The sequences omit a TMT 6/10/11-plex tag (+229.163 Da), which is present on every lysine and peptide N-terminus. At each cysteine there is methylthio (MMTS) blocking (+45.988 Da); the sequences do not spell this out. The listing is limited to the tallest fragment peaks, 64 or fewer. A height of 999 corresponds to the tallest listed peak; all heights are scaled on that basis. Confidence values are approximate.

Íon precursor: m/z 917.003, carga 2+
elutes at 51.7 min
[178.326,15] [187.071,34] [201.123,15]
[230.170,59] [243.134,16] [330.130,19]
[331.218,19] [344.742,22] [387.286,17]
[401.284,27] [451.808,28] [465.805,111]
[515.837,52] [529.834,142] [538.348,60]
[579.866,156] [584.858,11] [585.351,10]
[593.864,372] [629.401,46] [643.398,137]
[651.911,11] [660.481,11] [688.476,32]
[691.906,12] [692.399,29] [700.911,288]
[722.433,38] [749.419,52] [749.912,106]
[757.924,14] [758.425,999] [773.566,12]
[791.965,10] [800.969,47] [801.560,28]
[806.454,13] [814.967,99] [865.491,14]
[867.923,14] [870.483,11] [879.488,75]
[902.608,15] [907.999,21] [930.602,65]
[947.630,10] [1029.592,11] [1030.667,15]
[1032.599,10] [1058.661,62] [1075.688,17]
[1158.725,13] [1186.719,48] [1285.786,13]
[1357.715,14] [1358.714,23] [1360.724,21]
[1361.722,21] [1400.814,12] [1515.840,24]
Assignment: TKLEQQVDDLEG
Assignment confidence: 0.99
Next best: -
Modifications: only the fixed ones | Formula: C73[13C]8H135N17[15N]2O28 | Monoisotopic mass: 1831.9933 Da | Specificity: one end was not made by the enzyme
Annotated peaks:
[178.326,15](unassigned) [187.071,34](y2-H2O) [201.123,15](unassigned)
[230.170,59](intact tag) [243.134,16](internal-LE) [330.130,19](internal-VDD)
[331.218,19](b1) [344.742,22](unassigned) [387.286,17](unassigned)
[401.284,27](unassigned) [451.808,28](unassigned) [465.805,111](unassigned)
[515.837,52](unassigned) [529.834,142](unassigned) [538.348,60](unassigned)
[579.866,156](unassigned) [584.858,11](b6-H2O^2+) [585.351,10](b6-NH3^2+)
[593.864,372](b6^2+) [629.401,46](unassigned) [643.398,137](b7^2+)
[651.911,11](unassigned) [660.481,11](a2) [688.476,32](b2)
[691.906,12](b8-H2O^2+) [692.399,29](b8-NH3^2+) [700.911,288](b8^2+)
[722.433,38](unassigned) [749.419,52](b9-H2O^2+) [749.912,106](b9-NH3^2+)
[757.924,14](unassigned) [758.425,999](b9^2+) [773.566,12](a3)
[791.965,10](unassigned) [800.969,47](unassigned) [801.560,28](b3)
[806.454,13](b10-NH3^2+) [814.967,99](b10^2+) [865.491,14](unassigned)
[867.923,14](unassigned) [870.483,11](b11-H2O^2+) [879.488,75](b11^2+)
[902.608,15](a4) [907.999,21](prec-H2O^2+) [930.602,65](b4)
[947.630,10](unassigned) [1029.592,11](unassigned) [1030.667,15](a5)
[1032.599,10](unassigned) [1058.661,62](b5) [1075.688,17](unassigned)
[1158.725,13](a6) [1186.719,48](b6) [1285.786,13](b7)
[1357.715,14](unassigned) [1358.714,23](unassigned) [1360.724,21](unassigned)
[1361.722,21](unassigned) [1400.814,12](b8) [1515.840,24](b9)

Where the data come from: Sample origin: Mus musculus. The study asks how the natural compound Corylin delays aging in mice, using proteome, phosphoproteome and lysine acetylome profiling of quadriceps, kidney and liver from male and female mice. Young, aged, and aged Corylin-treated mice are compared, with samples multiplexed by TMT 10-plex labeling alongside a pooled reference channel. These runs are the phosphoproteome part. The sample: strain: C57BL/6J; material: quadriceps muscle; extract: TiO2 phosphopeptide enrichment (acetyl-lysine flow-through); sex: male; mixed groups: young, aged, aged + Corylin, pooled reference. Enzyme used for proteolysis: trypsin. These spectra were measured on Orbitrap Fusion Lumos.